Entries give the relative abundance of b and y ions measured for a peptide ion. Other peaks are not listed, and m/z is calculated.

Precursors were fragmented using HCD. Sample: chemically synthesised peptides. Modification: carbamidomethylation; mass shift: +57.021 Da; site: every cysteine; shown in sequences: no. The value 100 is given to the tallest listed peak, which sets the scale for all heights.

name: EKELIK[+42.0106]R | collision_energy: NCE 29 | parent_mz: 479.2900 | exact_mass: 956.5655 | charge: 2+
175.119 ... 12 "y1"
258.145 ... 7 "b2"
345.224 ... 35 "y2"
387.187 ... 12 "b3"
414.769 ... 19 "y6^2+"
458.309 ... 50 "y3"
500.271 ... 2 "b4"
571.393 ... 57 "y4"
700.435 ... 100 "y5"

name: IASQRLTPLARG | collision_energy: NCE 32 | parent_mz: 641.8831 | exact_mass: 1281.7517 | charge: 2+
185.128 ... 44 "b2"
232.140 ... 12 "y2"
272.160 ... 8 "b3"
303.178 ... 12 "y3"
434.256 ... 10 "b8^2+"
442.277 ... 9 "y8^2+"
506.307 ... 10 "y9^2+"
513.314 ... 100 "y5"
549.823 ... 15 "y10^2+"
556.320 ... 37 "b5"
585.341 ... 19 "y11^2+"
604.367 ... 75 "b11^2+"
614.362 ... 71 "y6"
669.404 ... 9 "b6"
727.446 ... 87 "y7"
770.452 ... 74 "b7"
867.505 ... 12 "b8"
980.589 ... 38 "b9"
1051.626 ... 25 "b10"

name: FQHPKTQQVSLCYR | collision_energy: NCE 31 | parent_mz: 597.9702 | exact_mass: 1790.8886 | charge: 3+
175.119 ... 15 "y1"
276.134 ... 26 "b2"
306.152 ... 2 "y4^2+"
338.182 ... 5 "y2"
370.198 ... 3 "b6^2+"
399.202 ... 2 "y6^2+"
413.193 ... 45 "b3"
434.227 ... 6 "b7^2+"
547.791 ... 8 "b9^2+"
591.307 ... 3 "b10^2+"
611.297 ... 21 "y4"
638.341 ... 3 "b5"
641.832 ... 13 "y10^2+"
690.359 ... 100 "y11^2+"
698.329 ... 98 "y5"
758.888 ... 44 "y12^2+"
797.397 ... 41 "y6"
867.447 ... 6 "b7"
925.456 ... 17 "y7"
995.506 ... 5 "b8"
1053.515 ... 5 "y8"
1154.562 ... 17 "y9"
1282.657 ... 9 "y10"
1379.710 ... 2 "y11"

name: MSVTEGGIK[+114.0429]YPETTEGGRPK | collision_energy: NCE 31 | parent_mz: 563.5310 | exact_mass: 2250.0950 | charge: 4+
147.113 ... 5 "y1"
219.080 ... 31 "b2"
244.166 ... 9 "y2"
257.658 ... 6 "y5^2+"
318.148 ... 4 "b3"
322.180 ... 4 "y6^2+"
357.852 ... 3 "y10^3+"
372.704 ... 14 "y7^2+"
419.196 ... 4 "b4"
423.227 ... 16 "y8^2+"
457.288 ... 8 "y4"
487.749 ... 4 "y9^2+"
492.920 ... 3 "y12^3+"
514.310 ... 100 "y5"
536.275 ... 67 "y10^2+"
549.621 ... 3 "y14^3+"
568.629 ... 5 "y15^3+"
617.807 ... 38 "y11^2+"
639.313 ... 9 "b11^2+"
643.352 ... 79 "y6"
645.325 ... 19 "y17^3+"
662.281 ... 5 "b7"
678.348 ... 5 "y18^3+"
707.359 ... 5 "y19^3+"
738.876 ... 35 "y12^2+"
744.400 ... 49 "y7"
775.365 ... 5 "b8"
795.418 ... 13 "y13^2+"
823.928 ... 12 "y14^2+"
845.448 ... 48 "y8"
852.439 ... 50 "y15^2+"
916.961 ... 24 "y16^2+"
967.484 ... 39 "y17^2+"
974.490 ... 18 "y9"
1017.503 ... 6 "b9"
1071.543 ... 65 "y10"
1180.567 ... 5 "b10"
1234.606 ... 18 "y11"

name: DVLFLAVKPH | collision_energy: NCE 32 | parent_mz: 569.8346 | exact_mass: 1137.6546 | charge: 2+
156.077 ... 22 "y1"
215.103 ... 100 "b2"
253.130 ... 82 "y2"
328.187 ... 89 "b3"
332.711 ... 12 "y6^2+"
381.224 ... 30 "y3"
406.245 ... 16 "y7^2+"
462.787 ... 18 "y8^2+"
475.255 ... 25 "b4"
480.293 ... 23 "y4"
551.330 ... 70 "y5"
588.339 ... 5 "b5"
659.376 ... 5 "b6"
664.414 ... 67 "y6"
758.445 ... 1 "b7"
811.482 ... 44 "y7"
924.567 ... 12 "y8"
983.592 ... 1 "b9"

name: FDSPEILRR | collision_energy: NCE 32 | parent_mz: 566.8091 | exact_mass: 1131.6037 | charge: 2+
175.119 ... 11 "y1"
263.103 ... 10 "b2"
279.198 ... 2 "y4^2+"
350.135 ... 2 "b3"
392.245 ... 14 "y6^2+"
435.761 ... 100 "y7^2+"
444.304 ... 1 "y3"
493.275 ... 3 "y8^2+"
557.388 ... 2 "y4"
686.431 ... 1 "y5"
783.484 ... 4 "y6"
958.499 ... 3 "b8"

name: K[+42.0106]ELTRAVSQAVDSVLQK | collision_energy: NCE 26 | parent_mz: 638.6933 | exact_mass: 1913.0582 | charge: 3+
147.113 ... 13 "y1"
275.171 ... 8 "y2"
300.155 ... 32 "b2"
335.698 ... 4 "b5^2+"
371.216 ... 30 "b6^2+"
388.255 ... 17 "y3"
394.729 ... 7 "y7^2+"
413.239 ... 8 "b3"
420.751 ... 40 "b7^2+"
464.267 ... 24 "b8^2+"
487.324 ... 3 "y4"
514.287 ... 20 "b4"
528.296 ... 47 "b9^2+"
537.793 ... 4 "y10^2+"
563.814 ... 67 "b10^2+"
574.356 ... 25 "y5"
613.349 ... 14 "b11^2+"
670.388 ... 3 "b5"
670.862 ... 10 "b12^2+"
689.383 ... 80 "y6"
700.896 ... 4 "y13^2+"
714.378 ... 11 "b13^2+"
741.425 ... 27 "b6"
751.420 ... 25 "y14^2+"
788.451 ... 65 "y7"
807.962 ... 100 "y15^2+"
840.494 ... 36 "b7"
859.488 ... 67 "y8"
872.484 ... 27 "y16^2+"
927.526 ... 21 "b8"
987.547 ... 11 "y9"
1055.584 ... 11 "b9"
1074.579 ... 27 "y10"
1126.621 ... 15 "b10"

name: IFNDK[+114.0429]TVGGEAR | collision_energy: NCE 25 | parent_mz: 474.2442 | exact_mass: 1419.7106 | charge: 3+
175.119 ... 2 "y1"
245.124 ... 2 "y5^2+"
246.156 ... 8 "y2"
261.160 ... 11 "b2"
294.659 ... 4 "y6^2+"
375.203 ... 3 "b3"
417.211 ... 2 "b6^2+"
432.220 ... 11 "y4"
466.251 ... 5 "y8^2+"
466.745 ... 3 "b7^2+"
489.242 ... 100 "y5"
523.765 ... 9 "y9^2+"
580.786 ... 22 "y10^2+"
588.310 ... 24 "y6"
654.321 ... 28 "y11^2+"
689.358 ... 15 "y7"
732.367 ... 3 "b5"
833.415 ... 10 "b6"
931.496 ... 2 "y8"
932.484 ... 2 "b7"
1046.526 ... 1 "b9"

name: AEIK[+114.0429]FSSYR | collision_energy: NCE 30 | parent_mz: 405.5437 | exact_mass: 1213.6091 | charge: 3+
175.119 ... 21 "y1"
201.087 ... 49 "b2"
213.111 ... 1 "y3^2+"
278.658 ... 2 "b4^2+"
314.171 ... 5 "b3"
338.182 ... 14 "y2"
425.214 ... 49 "y3"
451.230 ... 12 "y6^2+"
507.772 ... 8 "y7^2+"
512.246 ... 100 "y4"
556.309 ... 3 "b4"
659.315 ... 97 "y5"
901.453 ... 14 "y6"

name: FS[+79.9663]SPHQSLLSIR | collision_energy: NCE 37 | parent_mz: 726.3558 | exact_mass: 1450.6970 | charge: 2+
175.119 ... 100 "y1"
288.203 ... 23 "y2"
375.235 ... 42 "y3"
477.280 ... 22 "y8^2+"
488.319 ... 35 "y4"
525.806 ... 20 "y9^2+"
569.322 ... 9 "y10^2+"
601.403 ... 37 "y5"
688.435 ... 16 "y6"
816.494 ... 27 "y7"
953.553 ... 13 "y8"
1050.605 ... 13 "y9"

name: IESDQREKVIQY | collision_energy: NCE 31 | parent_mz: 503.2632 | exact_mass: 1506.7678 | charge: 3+
182.081 ... 58 "y1"
243.134 ... 47 "b2"
310.140 ... 26 "y2"
423.224 ... 7 "y3"
445.193 ... 4 "b4"
493.749 ... 4 "b8^2+"
532.298 ... 43 "y8^2+"
543.283 ... 21 "b9^2+"
599.825 ... 4 "b10^2+"
633.328 ... 85 "y10^2+"
663.854 ... 4 "b11^2+"
697.849 ... 100 "y11^2+"
986.490 ... 1 "b8"
1085.559 ... 18 "b9"

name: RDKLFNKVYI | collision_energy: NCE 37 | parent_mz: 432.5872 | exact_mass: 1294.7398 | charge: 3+
132.102 ... 68 "y1"
257.161 ... 25 "b4^2+"
272.135 ... 66 "b2"
295.165 ... 29 "y2"
400.230 ... 100 "b3"
451.764 ... 35 "b7^2+"
501.298 ... 38 "b8^2+"
513.314 ... 27 "b4"
660.383 ... 35 "b5"
774.426 ... 58 "b6"
902.521 ... 16 "b7"